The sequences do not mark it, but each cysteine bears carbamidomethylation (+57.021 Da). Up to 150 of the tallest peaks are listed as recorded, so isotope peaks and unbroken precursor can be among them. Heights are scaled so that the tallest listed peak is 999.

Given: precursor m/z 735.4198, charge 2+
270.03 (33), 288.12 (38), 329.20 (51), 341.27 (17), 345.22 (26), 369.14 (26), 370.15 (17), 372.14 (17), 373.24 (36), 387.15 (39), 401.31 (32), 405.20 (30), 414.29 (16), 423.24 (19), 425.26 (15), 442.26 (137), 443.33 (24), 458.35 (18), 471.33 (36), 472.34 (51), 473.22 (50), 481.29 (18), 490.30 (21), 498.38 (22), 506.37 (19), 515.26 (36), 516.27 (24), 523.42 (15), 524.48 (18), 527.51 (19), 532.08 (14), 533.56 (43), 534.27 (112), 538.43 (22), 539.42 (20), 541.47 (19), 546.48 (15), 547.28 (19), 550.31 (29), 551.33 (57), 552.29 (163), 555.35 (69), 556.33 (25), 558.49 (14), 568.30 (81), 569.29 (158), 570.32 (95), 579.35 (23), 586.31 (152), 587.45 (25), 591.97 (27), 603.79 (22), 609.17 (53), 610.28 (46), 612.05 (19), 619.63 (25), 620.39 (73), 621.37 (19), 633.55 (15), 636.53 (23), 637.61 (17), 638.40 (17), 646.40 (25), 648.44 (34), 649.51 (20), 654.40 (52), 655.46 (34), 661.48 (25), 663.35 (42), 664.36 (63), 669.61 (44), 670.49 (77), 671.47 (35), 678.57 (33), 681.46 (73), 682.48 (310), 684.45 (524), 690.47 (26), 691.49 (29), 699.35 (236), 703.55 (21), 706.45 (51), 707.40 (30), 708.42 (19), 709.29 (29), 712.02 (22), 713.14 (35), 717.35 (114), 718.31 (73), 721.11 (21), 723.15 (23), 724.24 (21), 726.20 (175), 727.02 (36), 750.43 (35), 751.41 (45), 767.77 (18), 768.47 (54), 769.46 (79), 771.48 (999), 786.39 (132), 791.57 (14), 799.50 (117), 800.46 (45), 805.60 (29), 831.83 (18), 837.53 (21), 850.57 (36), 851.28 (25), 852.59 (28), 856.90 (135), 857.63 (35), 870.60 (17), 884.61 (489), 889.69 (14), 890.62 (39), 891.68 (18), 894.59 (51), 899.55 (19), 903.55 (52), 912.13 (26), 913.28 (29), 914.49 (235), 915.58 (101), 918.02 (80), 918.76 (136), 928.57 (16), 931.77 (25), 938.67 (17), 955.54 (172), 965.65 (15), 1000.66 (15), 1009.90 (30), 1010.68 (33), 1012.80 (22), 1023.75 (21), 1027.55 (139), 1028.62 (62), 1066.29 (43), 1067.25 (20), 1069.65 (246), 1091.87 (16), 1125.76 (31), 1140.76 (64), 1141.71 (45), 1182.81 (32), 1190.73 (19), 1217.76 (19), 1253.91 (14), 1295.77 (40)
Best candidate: SSLLNAISPELGLR - 99%
Modified residues: none | Formula: C64H112N18O21 | Backbone bonds with an ion: 6 of 13 | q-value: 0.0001 | Source protein: Small ribosomal subunit biogenesis GTPase RsgA (rsgA, O34530) | Location: 178-191 | Taxon: Bacillus subtilis | Order not fixed by the main ion series: S1-L4, P9-L11, G12-R14
Ion assignments: 345.22 y3, 373.24 a4, 401.31 b4, 515.26 b5, 568.30 b6-18, 569.29 b6-17, 586.31 b6, 681.46 b7-18, 682.48 b7-17, 684.45 y6, 699.35 b7, 726.20 parent-18^2+, 768.47 b8-18, 769.46 b8-17, 771.48 y7, 786.39 b8, 884.61 y8, 955.54 y9, 1069.65 y10

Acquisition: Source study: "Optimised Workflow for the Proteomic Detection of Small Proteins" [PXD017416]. The origin of the sample is Bacillus subtilis subsp. subtilis str. 168. Conditions of this sample: strain: 168 trp+; material: cells; extract: trypsin digest; method: LTQ Orbitrap Elite, CID. Enzyme used for proteolysis: trypsin. Fragmentation: CID. The fragment scans are low resolution (about ±0.5 m/z).